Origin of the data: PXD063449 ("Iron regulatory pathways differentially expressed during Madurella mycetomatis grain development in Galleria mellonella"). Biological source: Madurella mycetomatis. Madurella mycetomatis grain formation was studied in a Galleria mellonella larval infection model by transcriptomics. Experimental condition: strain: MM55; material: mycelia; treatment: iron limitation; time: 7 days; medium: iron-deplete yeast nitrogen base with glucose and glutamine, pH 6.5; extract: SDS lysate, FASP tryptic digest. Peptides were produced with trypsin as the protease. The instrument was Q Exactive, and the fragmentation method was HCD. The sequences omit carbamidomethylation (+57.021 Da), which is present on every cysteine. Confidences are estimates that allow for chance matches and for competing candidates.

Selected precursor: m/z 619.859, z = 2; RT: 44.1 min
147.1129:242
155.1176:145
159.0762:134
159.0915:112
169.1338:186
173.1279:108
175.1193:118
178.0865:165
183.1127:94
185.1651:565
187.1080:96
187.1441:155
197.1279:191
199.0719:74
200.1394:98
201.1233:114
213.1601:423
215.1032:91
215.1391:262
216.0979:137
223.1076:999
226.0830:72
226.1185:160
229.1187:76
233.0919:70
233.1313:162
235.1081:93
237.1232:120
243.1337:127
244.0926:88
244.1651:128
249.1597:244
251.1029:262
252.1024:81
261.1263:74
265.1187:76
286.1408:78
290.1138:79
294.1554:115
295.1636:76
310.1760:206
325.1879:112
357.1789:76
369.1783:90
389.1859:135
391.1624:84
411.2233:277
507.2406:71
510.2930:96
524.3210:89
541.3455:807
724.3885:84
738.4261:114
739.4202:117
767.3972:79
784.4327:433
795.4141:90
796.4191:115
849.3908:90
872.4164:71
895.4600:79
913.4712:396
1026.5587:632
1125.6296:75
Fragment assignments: 541.3455 is y5, 784.4327 is y7 +NE, 913.4712 is y8 +E, 1026.5587 is y9 +L, 1125.6296 is y10 +V, 213.1601 is b2 +IV, 524.3210 is y5-NH3, 895.4600 is y8-H2O, 185.1651 is a2, 357.1789 is int LEN
Possible peptides:
1. IVLENEPGRLV (near certain, 99%)
Chemical formula: C55H95N15O17
Calculated monoisotopic mass: 1237.7030 Da
Intensity explained: 32%
Bonds covered: 5 of 10
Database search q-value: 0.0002
Species: Madurella mycetomatis
Measured neutral mass: 1237.703 Da
Termini: one end was not made by the enzyme
Order not shown by the fragments: N5-E6, P7-V11